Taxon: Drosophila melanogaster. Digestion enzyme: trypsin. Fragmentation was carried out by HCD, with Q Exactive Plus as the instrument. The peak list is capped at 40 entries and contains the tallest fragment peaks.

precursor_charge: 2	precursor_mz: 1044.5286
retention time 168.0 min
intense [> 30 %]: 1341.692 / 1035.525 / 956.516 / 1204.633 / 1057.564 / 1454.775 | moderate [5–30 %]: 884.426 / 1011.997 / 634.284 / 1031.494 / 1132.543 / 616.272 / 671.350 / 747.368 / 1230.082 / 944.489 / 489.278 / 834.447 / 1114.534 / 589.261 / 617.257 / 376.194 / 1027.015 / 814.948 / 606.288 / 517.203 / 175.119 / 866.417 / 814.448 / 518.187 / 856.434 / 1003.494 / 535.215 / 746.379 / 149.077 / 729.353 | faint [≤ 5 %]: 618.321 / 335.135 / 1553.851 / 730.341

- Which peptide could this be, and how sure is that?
  EAGYNVIHFTPIQELGGSR
How sure: 99%

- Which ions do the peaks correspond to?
  175.12 = y1 | 335.14 = GYN internal | 376.19 = y4 | 489.28 = y5 | 517.20 = b5-H2O | 518.19 = b5-NH3 | 535.22 = b5 | 606.29 = a6 | 616.27 = b6-H2O | 617.26 = b6-NH3 | 618.32 = y6 | 634.28 = b6 | 671.35 = y12++ | 729.35 = b7-H2O | 730.34 = b7-NH3 | 746.38 = y7 | 747.37 = b7 | 834.45 = y15++ | 856.43 = a8 | 866.42 = b8-H2O | 884.43 = b8 | 944.49 = y17++ | 956.52 = y9 | 1003.49 = a9 | 1031.49 = b9 | 1035.53 = prec-H2O++ | 1057.56 = y10 | 1114.53 = b10-H2O | 1132.54 = b10 | 1204.63 = y11 | 1341.69 = y12 | 1454.78 = y13 | 1553.85 = y14

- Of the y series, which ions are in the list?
  y1, y4, y5, y6, y7, y9, y10, y11, y12, y13, y14, y15 and y17.

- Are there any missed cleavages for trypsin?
  No missed cleavages.